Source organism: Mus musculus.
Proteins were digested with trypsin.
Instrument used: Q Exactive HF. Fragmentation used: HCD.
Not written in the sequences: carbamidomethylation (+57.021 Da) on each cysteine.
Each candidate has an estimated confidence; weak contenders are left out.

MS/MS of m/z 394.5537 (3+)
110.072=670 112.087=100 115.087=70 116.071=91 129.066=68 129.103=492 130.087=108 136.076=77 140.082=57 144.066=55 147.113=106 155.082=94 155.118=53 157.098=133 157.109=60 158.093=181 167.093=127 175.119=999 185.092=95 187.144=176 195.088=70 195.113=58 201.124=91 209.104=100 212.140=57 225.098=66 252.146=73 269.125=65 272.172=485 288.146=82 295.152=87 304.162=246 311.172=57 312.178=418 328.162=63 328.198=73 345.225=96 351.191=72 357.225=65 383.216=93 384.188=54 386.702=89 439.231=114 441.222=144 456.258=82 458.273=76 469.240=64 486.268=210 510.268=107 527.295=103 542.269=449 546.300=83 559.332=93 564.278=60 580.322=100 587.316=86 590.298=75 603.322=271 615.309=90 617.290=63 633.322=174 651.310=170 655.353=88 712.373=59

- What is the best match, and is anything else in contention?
  KAQQAITEHR
Certainty: 99%

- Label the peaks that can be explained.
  {"y1": 175.119, "y2": 312.178, "y3": 441.222, "y4": 542.269, "y5": 655.353, "b3": 328.198, "b4": 456.258, "b5": 527.295, "y1-H2O": 157.109, "y1-NH3": 158.093, "y2-NH3": 295.152, "b3-NH3": 311.172, "b4-NH3": 439.231, "b5-NH3": 510.268, "int. AQQ": 328.162, "H immonium": 110.072, "R-NH3 immonium": 112.087}